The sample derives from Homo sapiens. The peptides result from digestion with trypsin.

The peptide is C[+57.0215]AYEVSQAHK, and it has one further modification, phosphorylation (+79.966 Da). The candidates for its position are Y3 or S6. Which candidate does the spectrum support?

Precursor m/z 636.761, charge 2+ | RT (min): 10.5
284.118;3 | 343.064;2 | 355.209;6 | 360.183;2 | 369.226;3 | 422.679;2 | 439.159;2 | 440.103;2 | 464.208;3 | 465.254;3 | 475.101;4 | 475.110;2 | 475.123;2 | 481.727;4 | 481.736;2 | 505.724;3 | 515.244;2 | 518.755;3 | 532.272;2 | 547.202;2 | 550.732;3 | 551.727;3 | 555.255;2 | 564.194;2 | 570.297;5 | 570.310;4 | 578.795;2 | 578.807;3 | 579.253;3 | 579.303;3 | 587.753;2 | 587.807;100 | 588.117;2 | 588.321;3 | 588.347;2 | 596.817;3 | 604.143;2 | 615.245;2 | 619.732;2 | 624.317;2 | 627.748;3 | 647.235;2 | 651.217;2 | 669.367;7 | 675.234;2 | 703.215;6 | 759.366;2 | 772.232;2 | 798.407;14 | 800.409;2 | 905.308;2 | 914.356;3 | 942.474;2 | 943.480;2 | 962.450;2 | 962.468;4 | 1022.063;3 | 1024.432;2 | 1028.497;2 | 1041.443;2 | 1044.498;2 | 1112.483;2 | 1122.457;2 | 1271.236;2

The answer is Y3, corresponding to C[+57.0215]AY[+79.9663]EVSQAHK. The signal assigned to y6 at 669.367, b5 at 703.215 and y7 at 798.407 is compatible with Y3 and not with S6.

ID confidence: very strong
Marked peaks: y3 = 355.209, y5 = 570.297, y6 = 669.367, y7 = 798.407, y8 = 1041.443, y9 = 1112.483, b3 = 475.101, b4 = 604.143, b5 = 703.215, y4-H2O = 465.254, y8-NH3 = 1024.432, b6-H2O = 772.232, prec-H2O²⁺ = 627.748